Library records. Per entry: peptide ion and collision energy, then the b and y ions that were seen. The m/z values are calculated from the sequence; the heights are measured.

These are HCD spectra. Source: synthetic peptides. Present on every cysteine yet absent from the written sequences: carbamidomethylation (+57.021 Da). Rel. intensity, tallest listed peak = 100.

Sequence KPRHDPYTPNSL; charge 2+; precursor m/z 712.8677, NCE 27
- (430.230, 100) = y4
- (634.342, 89) = b5
- (995.506, 60) = b8
- (791.393, 58) = y7
- (647.320, 37) = b11++
- (603.804, 33) = b10++
- (894.458, 19) = b7
- (531.277, 16) = y5

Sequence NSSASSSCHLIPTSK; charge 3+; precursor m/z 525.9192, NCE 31
- (432.245, 100) = y4
- (608.803, 49) = y11++
- (644.322, 35) = y12++
- (687.838, 31) = y13++
- (202.082, 28) = b2
- (565.287, 23) = y10++
- (234.145, 18) = y2
- (545.329, 15) = y5
- (521.771, 11) = y9++
- (731.354, 10) = y14++
- (658.413, 9) = y6
- (147.113, 9) = y1
- (795.472, 7) = y7
- (335.193, 7) = y3
- (398.240, 5) = y7++
- (478.255, 5) = y8++
- (1042.535, 4) = y9
- (955.503, 3) = y8
- (1216.599, 3) = y11
- (289.114, 2) = b3
- (1129.567, 2) = y10
- (715.322, 1) = b14++
- (1287.636, 1) = y12
- (216.626, 1) = y4++
- (360.151, 1) = b4
- (516.214, 1) = b10++

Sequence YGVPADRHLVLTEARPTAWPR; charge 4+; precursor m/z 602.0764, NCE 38
- (696.048, 100) = y18+++
- (221.092, 41) = b2
- (477.767, 33) = y8++
- (175.119, 25) = y1
- (727.389, 21) = y6
- (748.078, 21) = y20+++
- (649.354, 16) = y11++
- (601.676, 13) = y15+++
- (663.697, 12) = y17+++
- (592.812, 12) = y10++
- (755.430, 10) = y13++
- (698.888, 10) = y12++
- (272.172, 8) = y2
- (823.960, 7) = y14++
- (729.071, 5) = y19+++
- (505.264, 5) = b9++
- (448.722, 5) = b8++
- (364.198, 3) = y6++
- (320.160, 3) = b3

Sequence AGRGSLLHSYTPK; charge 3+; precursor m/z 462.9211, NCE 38
- (655.389, 100) = b7
- (244.166, 59) = y2
- (542.305, 58) = b6
- (440.243, 48) = b9++
- (396.727, 34) = b8++
- (147.113, 21) = y1
- (595.309, 14) = y5
- (429.220, 10) = b5
- (345.213, 10) = y3
- (732.367, 8) = y6
- (366.687, 7) = y6++
- (521.775, 7) = b10++
- (792.448, 7) = b8
- (285.167, 3) = b3
- (572.299, 3) = b11++
- (508.277, 3) = y4
- (129.066, 2) = b2
- (215.114, 2) = b5++

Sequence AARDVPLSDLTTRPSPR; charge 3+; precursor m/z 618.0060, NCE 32
- (464.272, 100) = y8++
- (925.474, 49) = b9
- (670.370, 42) = y12++
- (456.257, 18) = y4
- (777.418, 16) = y14++
- (719.904, 13) = y13++
- (513.278, 13) = b5
- (305.669, 11) = b6++
- (414.210, 9) = b4
- (698.881, 8) = b13++
- (175.119, 8) = y1
- (790.923, 6) = b15++
- (723.415, 5) = b7
- (565.302, 5) = y10++
- (299.183, 4) = b3
- (463.241, 4) = b9++
- (1038.558, 4) = b10
- (570.306, 3) = b11++
- (839.450, 3) = b16++
- (810.447, 3) = b8
- (143.081, 2) = b2
- (621.844, 2) = y11++
- (272.172, 2) = y2
- (357.206, 2) = y6++
- (407.730, 2) = y7++
- (362.211, 2) = b7++
- (521.786, 1) = y9++
- (519.783, 1) = b10++
- (713.405, 1) = y6
- (1240.653, 1) = b12
- (405.727, 1) = b8++
- (359.204, 1) = y3
- (228.632, 1) = y4++
- (306.682, 1) = y5++

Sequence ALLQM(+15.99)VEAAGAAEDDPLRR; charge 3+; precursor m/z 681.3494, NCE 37
- (541.357, 100) = y4
- (271.182, 53) = y4++
- (185.128, 48) = b2
- (735.371, 39) = y14++
- (175.119, 37) = y1
- (685.837, 35) = y13++
- (621.315, 32) = y12++
- (656.384, 21) = y5
- (585.797, 15) = y11++
- (328.696, 14) = y5++
- (808.888, 13) = y15++
- (550.278, 13) = y10++
- (298.213, 8) = b3
- (872.918, 5) = y16++
- (386.209, 4) = y6++
- (1099.549, 3) = y10
- (771.411, 3) = y6
- (521.767, 3) = y9++
- (900.453, 2) = y7
- (971.490, 2) = y8
- (486.249, 2) = y8++
- (426.271, 2) = b4
- (573.307, 2) = b5
- (1241.623, 2) = y12
- (1170.586, 1) = y11
- (331.220, 1) = y2
- (450.730, 1) = y7++
- (1469.734, 1) = y14

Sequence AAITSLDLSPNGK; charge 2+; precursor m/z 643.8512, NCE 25
- (204.134, 100) = y2
- (1031.537, 75) = y10
- (930.489, 69) = y9
- (730.373, 49) = y7
- (415.230, 41) = y4
- (502.262, 36) = y5
- (843.457, 32) = y8
- (256.166, 27) = b3
- (147.113, 24) = y1
- (357.213, 22) = b4
- (615.346, 20) = y6
- (572.814, 17) = y11++
- (872.472, 7) = b9
- (444.245, 6) = b5
- (672.356, 6) = b7
- (516.272, 6) = y10++
- (557.329, 4) = b6
- (143.081, 3) = b2

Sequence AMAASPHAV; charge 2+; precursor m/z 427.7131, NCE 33
- (423.235, 100) = y4
- (652.341, 93) = y7
- (203.085, 89) = b2
- (326.182, 67) = y3
- (581.304, 30) = y6
- (510.267, 25) = y5
- (274.122, 21) = b3
- (189.123, 3) = y2
- (783.382, 3) = y8
- (666.303, 2) = b7
- (118.086, 1) = y1
- (392.195, 1) = y8++

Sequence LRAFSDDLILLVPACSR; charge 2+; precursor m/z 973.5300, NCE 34
- (805.384, 100) = b7
- (1141.676, 72) = y10
- (590.271, 69) = y5
- (690.357, 68) = b6
- (175.119, 67) = y1
- (1256.703, 54) = y11
- (1257.720, 46) = b11
- (1356.789, 30) = b12
- (689.340, 27) = y6
- (1144.636, 25) = b10
- (1676.868, 22) = y15
- (918.468, 21) = b8
- (915.508, 17) = y8
- (262.151, 14) = y2
- (1028.592, 14) = y9
- (1031.552, 14) = b9

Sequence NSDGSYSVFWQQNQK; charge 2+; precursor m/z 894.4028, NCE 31
- (978.479, 100) = y7
- (831.411, 78) = y6
- (1164.580, 59) = y9
- (645.331, 43) = y5
- (389.214, 41) = y3
- (517.273, 40) = y4
- (202.082, 39) = b2
- (1077.548, 31) = y8
- (1327.643, 23) = y10
- (317.109, 15) = b3
- (1471.696, 14) = y12
- (147.113, 10) = y1
- (461.163, 9) = b5
- (1586.723, 8) = y13
- (374.131, 8) = b4
- (1414.675, 8) = y11
- (275.171, 6) = y2
- (711.258, 4) = b7
- (624.226, 3) = b6
- (1143.474, 2) = b10

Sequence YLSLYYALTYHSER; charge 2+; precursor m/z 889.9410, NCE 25
- (1139.548, 100) = y9
- (751.867, 82) = y12++
- (1302.611, 67) = y10
- (976.485, 66) = y8
- (905.448, 53) = y7
- (792.363, 51) = y6
- (364.187, 34) = b3
- (1502.727, 33) = y12
- (691.316, 30) = y5
- (277.155, 23) = b2
- (708.351, 22) = y11++
- (528.253, 22) = y4
- (391.194, 17) = y3
- (1415.695, 14) = y11
- (640.334, 13) = b5
- (651.809, 11) = y10++
- (808.409, 11) = y13++
- (477.271, 10) = b4
- (175.119, 8) = y1
- (1388.688, 7) = b11
- (803.397, 7) = b6
- (874.435, 6) = b7
- (987.519, 4) = b8
- (1088.566, 3) = b9
- (304.162, 2) = y2

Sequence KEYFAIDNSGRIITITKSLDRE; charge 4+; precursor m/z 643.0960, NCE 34
- (619.305, 100) = y5
- (148.060, 38) = y1
- (747.400, 35) = y6
- (1001.550, 31) = y18++
- (909.489, 29) = y16++
- (848.447, 27) = y7
- (804.923, 26) = b14++
- (304.162, 22) = y2
- (532.273, 20) = y4
- (771.413, 20) = y20+++
- (966.031, 18) = y17++
- (424.727, 16) = y7++
- (717.059, 16) = y19+++
- (668.036, 13) = y18+++
- (1075.084, 13) = y19++
- (851.976, 13) = y15++
- (374.203, 13) = y6++
- (258.145, 12) = b2
- (419.188, 12) = y3
- (568.320, 12) = y15+++
- (814.427, 12) = y21+++
- (421.208, 10) = b3
- (754.399, 10) = b13++
- (644.357, 9) = y17+++
- (717.732, 9) = b19+++
- (1076.094, 9) = b19++
- (697.857, 8) = b12++
- (641.315, 8) = b11++
- (861.465, 7) = b15++
- (867.425, 6) = b7
- (752.398, 6) = b6
- (794.954, 5) = y14++
- (1062.579, 5) = y9
- (961.531, 4) = y8
- (911.989, 4) = b16++
- (606.662, 3) = y16+++
- (481.269, 3) = y8++
- (608.328, 3) = b16+++
- (531.793, 2) = y9++

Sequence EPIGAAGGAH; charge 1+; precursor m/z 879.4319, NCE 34
- (156.077, 100) = y1
- (341.157, 69) = y4
- (412.194, 53) = y5
- (540.253, 50) = y7
- (284.135, 27) = y3
- (227.114, 24) = y2
- (483.231, 17) = y6
- (653.325, 17) = b8
- (653.337, 17) = y8
- (750.389, 14) = y9
- (724.362, 10) = b9
- (468.245, 9) = b5
- (539.282, 7) = b6
- (397.208, 6) = b4
- (596.304, 3) = b7

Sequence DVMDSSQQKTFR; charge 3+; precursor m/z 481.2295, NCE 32
- (614.293, 100) = y10++
- (175.119, 95) = y1
- (548.773, 77) = y9++
- (491.259, 53) = y8++
- (679.389, 41) = y5
- (551.330, 32) = y4
- (215.103, 32) = b2
- (423.235, 29) = y3
- (894.479, 25) = y7
- (447.743, 24) = y7++
- (981.511, 22) = y8
- (1096.538, 20) = y9
- (807.447, 12) = y6